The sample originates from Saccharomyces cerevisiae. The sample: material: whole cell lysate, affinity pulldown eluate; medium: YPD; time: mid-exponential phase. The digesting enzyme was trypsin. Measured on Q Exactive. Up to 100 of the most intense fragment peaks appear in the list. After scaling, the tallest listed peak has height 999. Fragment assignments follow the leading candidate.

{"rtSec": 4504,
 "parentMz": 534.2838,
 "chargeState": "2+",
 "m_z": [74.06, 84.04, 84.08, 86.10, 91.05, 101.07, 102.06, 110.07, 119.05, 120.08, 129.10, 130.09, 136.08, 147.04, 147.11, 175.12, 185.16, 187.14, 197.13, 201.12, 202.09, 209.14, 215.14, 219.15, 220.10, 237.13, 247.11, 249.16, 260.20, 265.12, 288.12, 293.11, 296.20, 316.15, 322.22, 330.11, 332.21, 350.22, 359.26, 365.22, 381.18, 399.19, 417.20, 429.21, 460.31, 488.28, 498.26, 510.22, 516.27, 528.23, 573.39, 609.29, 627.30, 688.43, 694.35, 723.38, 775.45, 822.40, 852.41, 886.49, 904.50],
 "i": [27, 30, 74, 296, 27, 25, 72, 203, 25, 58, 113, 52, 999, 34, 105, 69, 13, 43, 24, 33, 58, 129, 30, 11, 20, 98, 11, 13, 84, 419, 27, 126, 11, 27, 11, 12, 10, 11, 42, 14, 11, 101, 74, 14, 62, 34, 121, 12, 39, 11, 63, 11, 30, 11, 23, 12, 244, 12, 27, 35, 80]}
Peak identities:
147.11 y1
260.20 y2
359.26 y3
460.31 y4
573.39 y5
688.43 y6
775.45 y7
904.50 y8
293.11 b2
129.10 y1-H2O
130.09 y1-NH3
886.49 y8-H2O
265.12 a2
187.14 internal IT-CO
197.13 internal IT-H2O
201.12 internal TV
215.14 internal IT
316.15 internal SDI
417.20 internal SDIT
74.06 imm(T)
84.04 imm(E-H2O)
84.08 imm(K-NH3)
86.10 imm(L/I)
102.06 imm(E)
136.08 imm(Y)
Candidate peptides:
- YESDITVIK	confident, 99%
Modified residues: none | Elemental formula: C48H78N10O17 | Precursor mass error: -1.5 ppm | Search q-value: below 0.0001 | Organism: Saccharomyces cerevisiae | Order not fixed by the main ion series: none